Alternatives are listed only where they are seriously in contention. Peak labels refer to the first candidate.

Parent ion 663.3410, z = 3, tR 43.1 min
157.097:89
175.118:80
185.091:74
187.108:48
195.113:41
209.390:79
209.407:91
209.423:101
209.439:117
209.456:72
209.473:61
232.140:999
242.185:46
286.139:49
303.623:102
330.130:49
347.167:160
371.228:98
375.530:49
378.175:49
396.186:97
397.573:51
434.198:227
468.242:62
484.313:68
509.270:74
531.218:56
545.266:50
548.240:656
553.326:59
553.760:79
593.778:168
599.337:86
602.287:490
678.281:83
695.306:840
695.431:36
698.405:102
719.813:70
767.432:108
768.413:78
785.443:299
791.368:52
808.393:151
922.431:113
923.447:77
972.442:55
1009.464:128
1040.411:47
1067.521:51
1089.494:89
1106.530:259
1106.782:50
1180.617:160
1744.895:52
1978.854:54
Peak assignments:
int. SP-CO: 157.097
y1: 175.118
int. SP: 185.091
int. VS: 187.108
int. PP: 195.113
y2: 232.140
b2: 242.185
y3: 347.167
b3: 371.228
y7-NH3^2: 396.186
y4: 434.198
b4: 484.313
int. PPSNL: 509.270
y5-NH3: 531.218
y5: 548.240
y10^2: 553.760
y11-NH3^2: 593.778
b5: 599.337
y11^2: 602.287
y6-NH3: 678.281
y6: 695.306
b6: 698.405
b7-H2O: 767.432
b7-NH3: 768.413
b7: 785.443
y7-NH3: 791.368
y7: 808.393
y8: 922.431
y9: 1009.464
y10-NH3: 1089.494
y10: 1106.530
b11: 1180.617
Top hit: LKELDVSPPSNLFNSN[Deamidated]GR, 99%
Modifications: deamidation on N16
Calculated monoisotopic mass: 1987.0011 Da
Mass error: +0.1 ppm
Intensity explained: 80%
Cleavages seen: 16 of 17
From protein: Dipeptidyl aminopeptidase (DDB_G0275693, Q95UC5)
Stretches of unproven order: L1-K2

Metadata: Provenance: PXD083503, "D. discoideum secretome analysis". Origin (species): Dictyostelium discoideum. Experimental condition: material: culture supernatant (secretome); treatment: starvation; time: 6 h; medium: phosphate buffer-sorbitol with 100 µM CaCl2. Proteolysis was carried out with trypsin. Instrument for these spectra: Q Exactive.